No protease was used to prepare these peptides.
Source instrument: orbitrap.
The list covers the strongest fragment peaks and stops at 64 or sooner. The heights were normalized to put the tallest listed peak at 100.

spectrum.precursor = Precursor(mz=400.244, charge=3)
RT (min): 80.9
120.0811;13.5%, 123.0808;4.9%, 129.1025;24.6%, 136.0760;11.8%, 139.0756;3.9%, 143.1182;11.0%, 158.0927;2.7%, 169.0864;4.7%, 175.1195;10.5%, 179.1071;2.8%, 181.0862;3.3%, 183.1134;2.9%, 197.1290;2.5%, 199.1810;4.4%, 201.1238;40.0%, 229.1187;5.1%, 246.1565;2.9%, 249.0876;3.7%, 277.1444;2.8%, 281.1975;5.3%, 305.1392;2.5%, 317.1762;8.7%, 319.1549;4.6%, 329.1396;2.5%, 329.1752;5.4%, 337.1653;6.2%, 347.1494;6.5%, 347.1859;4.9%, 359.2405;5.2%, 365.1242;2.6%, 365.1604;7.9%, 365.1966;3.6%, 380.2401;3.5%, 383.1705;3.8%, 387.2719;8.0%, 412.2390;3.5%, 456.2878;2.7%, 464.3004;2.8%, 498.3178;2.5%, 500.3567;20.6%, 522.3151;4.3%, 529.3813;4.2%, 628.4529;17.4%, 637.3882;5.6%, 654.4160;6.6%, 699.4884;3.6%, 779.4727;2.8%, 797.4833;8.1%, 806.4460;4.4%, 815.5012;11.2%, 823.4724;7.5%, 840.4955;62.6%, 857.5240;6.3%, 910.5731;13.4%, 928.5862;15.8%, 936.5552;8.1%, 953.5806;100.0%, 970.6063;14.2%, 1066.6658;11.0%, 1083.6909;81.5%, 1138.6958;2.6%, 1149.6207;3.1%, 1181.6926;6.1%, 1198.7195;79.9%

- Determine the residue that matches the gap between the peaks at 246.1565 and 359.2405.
  A gap of 113.0840 fits leucine or isoleucine (L/I), residue mass 113.0841.

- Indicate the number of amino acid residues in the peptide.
  Its length is 9 residues.

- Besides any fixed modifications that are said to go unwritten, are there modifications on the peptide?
  Negative.

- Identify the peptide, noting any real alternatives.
  DLLWRRIAR
Match confidence: very high, 99%

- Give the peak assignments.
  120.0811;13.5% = unknown, 123.0808;4.9% = unknown, 129.1025;24.6% = unknown, 136.0760;11.8% = unknown, 139.0756;3.9% = unknown, 143.1182;11.0% = unknown, 158.0927;2.7% = y1-NH3, 169.0864;4.7% = unknown, 175.1195;10.5% = y1, 179.1071;2.8% = unknown, 181.0862;3.3% = unknown, 183.1134;2.9% = unknown, 197.1290;2.5% = unknown, 199.1810;4.4% = unknown, 201.1238;40.0% = a2, 229.1187;5.1% = b2, 246.1565;2.9% = y2, 249.0876;3.7% = unknown, 277.1444;2.8% = unknown, 281.1975;5.3% = unknown, 305.1392;2.5% = unknown, 317.1762;8.7% = unknown, 319.1549;4.6% = unknown, 329.1396;2.5% = unknown, 329.1752;5.4% = unknown, 337.1653;6.2% = unknown, 347.1494;6.5% = unknown, 347.1859;4.9% = unknown, 359.2405;5.2% = y3, 365.1242;2.6% = unknown, 365.1604;7.9% = unknown, 365.1966;3.6% = unknown, 380.2401;3.5% = unknown, 383.1705;3.8% = unknown, 387.2719;8.0% = unknown, 412.2390;3.5% = unknown, 456.2878;2.7% = unknown, 464.3004;2.8% = unknown, 498.3178;2.5% = y4-NH3, 500.3567;20.6% = unknown, 522.3151;4.3% = unknown, 529.3813;4.2% = unknown, 628.4529;17.4% = unknown, 637.3882;5.6% = unknown, 654.4160;6.6% = y5-NH3, 699.4884;3.6% = unknown, 779.4727;2.8% = unknown, 797.4833;8.1% = unknown, 806.4460;4.4% = unknown, 815.5012;11.2% = unknown, 823.4724;7.5% = unknown, 840.4955;62.6% = unknown, 857.5240;6.3% = y6, 910.5731;13.4% = unknown, 928.5862;15.8% = unknown, 936.5552;8.1% = unknown, 953.5806;100.0% = unknown, 970.6063;14.2% = y7, 1066.6658;11.0% = y8-NH3, 1083.6909;81.5% = y8, 1138.6958;2.6% = unknown, 1149.6207;3.1% = unknown, 1181.6926;6.1% = unknown, 1198.7195;79.9% = precursor

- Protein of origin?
  F-box/WD repeat-containing protein 4 (FBXW4, P57775), residues 65 to 73.

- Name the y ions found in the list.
  y1, y2, y3, y6, y7 and y8.